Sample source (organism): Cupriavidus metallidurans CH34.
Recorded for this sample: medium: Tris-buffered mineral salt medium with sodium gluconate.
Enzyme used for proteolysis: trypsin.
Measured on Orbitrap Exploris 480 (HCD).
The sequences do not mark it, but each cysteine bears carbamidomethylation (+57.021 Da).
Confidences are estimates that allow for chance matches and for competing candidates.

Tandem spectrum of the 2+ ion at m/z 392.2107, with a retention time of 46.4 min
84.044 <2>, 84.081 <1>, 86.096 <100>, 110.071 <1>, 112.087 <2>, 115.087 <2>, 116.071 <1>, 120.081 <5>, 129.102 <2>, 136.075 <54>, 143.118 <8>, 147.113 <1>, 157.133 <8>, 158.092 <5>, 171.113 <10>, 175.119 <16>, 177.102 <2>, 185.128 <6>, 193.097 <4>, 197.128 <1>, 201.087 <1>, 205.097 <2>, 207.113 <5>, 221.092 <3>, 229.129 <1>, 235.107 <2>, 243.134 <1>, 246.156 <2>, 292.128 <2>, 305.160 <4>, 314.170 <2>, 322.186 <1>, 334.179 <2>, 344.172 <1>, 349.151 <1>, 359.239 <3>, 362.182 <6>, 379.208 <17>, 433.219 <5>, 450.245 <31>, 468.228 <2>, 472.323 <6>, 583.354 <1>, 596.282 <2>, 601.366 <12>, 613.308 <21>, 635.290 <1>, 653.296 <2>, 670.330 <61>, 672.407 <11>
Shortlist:
* LGYAGFR (prob. 99%)
Modified residues: none; Elemental formula: C37H54N10O9; Monoisotopic mass: 782.4075 Da; Mass error: -0.9 ppm; Backbone bonds with an ion: 6 of 6; Protein: Glucans biosynthesis protein G (mdoG, Q1LG62); Protein's organism: Cupriavidus metallidurans; Observed mass: 782.407 Da; Residues whose order the peaks leave open: none
Peak identities: [(86.10, "imm. L/I"), (670.33, "y6"), (136.08, "imm. Y"), (450.25, "y4"), (613.31, "y5"), (379.21, "y3"), (175.12, "y1"), (171.11, "b2"), (143.12, "a2"), (362.18, "y3-NH3"), (158.09, "y1-NH3"), (120.08, "imm. F"), (433.22, "y4-NH3"), (207.11, "int YA-CO"), (193.10, "int GY-CO"), (305.16, "y2-NH3"), (221.09, "int GY"), (235.11, "int YA"), (177.10, "int GF-CO"), (205.10, "int GF"), (292.13, "int GYA"), (653.30, "y6-NH3"), (112.09, "imm. R-NH3"), (334.18, "b3"), (596.28, "y5-NH3"), (322.19, "y2"), (349.15, "int GYAG")]